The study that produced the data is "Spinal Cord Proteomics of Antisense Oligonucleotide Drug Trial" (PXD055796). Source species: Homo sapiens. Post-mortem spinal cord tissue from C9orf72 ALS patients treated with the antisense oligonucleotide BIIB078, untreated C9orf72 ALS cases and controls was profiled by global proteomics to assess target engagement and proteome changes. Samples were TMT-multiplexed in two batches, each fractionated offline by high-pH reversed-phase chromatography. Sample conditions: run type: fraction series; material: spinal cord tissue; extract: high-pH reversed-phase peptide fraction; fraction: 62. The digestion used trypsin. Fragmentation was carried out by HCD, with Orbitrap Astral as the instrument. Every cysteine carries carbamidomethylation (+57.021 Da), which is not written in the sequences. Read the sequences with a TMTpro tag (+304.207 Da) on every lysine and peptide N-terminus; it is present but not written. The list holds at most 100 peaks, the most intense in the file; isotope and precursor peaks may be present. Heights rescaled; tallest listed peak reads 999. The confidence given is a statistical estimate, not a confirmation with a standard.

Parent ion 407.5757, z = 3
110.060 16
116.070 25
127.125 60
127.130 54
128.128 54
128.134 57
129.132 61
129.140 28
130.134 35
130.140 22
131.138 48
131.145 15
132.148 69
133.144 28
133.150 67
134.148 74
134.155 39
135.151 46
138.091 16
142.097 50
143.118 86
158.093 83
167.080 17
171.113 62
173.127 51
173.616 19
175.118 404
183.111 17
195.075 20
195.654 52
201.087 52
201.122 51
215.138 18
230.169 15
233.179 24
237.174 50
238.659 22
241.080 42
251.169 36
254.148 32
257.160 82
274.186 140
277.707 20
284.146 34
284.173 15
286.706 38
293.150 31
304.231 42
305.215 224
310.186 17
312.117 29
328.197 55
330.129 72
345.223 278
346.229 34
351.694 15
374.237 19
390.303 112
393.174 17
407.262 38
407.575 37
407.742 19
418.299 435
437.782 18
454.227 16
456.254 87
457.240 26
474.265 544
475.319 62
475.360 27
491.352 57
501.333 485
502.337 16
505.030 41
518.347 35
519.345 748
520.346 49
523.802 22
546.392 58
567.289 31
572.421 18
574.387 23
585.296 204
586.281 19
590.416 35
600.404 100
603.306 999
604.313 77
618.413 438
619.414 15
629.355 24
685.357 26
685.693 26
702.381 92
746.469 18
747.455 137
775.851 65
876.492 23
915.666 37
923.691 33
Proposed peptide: LTVEEAVR
Assignment confidence: 0.99
Chemical formula: C47[13C]7H94N12[15N]2O17
Calculated monoisotopic mass: 1219.7097 Da
Precursor mass error: -3.6 ppm
Residues whose order the peaks leave open: none
Fragment matches: 175.118 (y1), 274.186 (y2), 345.223 (y3), 474.265 (y4), 603.306 (y5), 702.381 (y6), 351.694 (y6++), 418.299 (b1), 519.345 (b2), 618.413 (b3), 747.455 (b4), 876.492 (b5), 158.093 (y1-NH3), 257.160 (y2-NH3), 328.197 (y3-NH3), 456.254 (y4-H2O), 457.240 (y4-NH3), 585.296 (y5-H2O), 586.281 (y5-NH3), 293.150 (y5-H2O++), 501.333 (b2-H2O), 600.404 (b3-H2O), 390.303 (a1), 491.352 (a2), 590.416 (a3), 407.575 (parent+++), 143.118 (int(AV-CO)), 171.113 (int(AV)), 173.127 (int(TV-CO)), 183.111 (int(TV-H2O)), 201.087 (int(EA)), 201.122 (int(TV)), 312.117 (int(EEA-H2O)), 330.129 (int(EEA)), 305.215 (tag ion), 127.125 (reporter), 127.130 (reporter), 128.128 (reporter), 128.134 (reporter), 129.132 (reporter), 129.140 (reporter), 130.134 (reporter), 130.140 (reporter), 131.138 (reporter), 131.145 (reporter), 132.148 (reporter), 133.144 (reporter), 133.150 (reporter), 134.148 (reporter), 134.155 (reporter), 135.151 (reporter), 346.229 (y3 iso1), 502.337 (b2-H2O iso1), 520.346 (b2 iso1), 604.313 (y5 iso1), 619.414 (b3 iso1)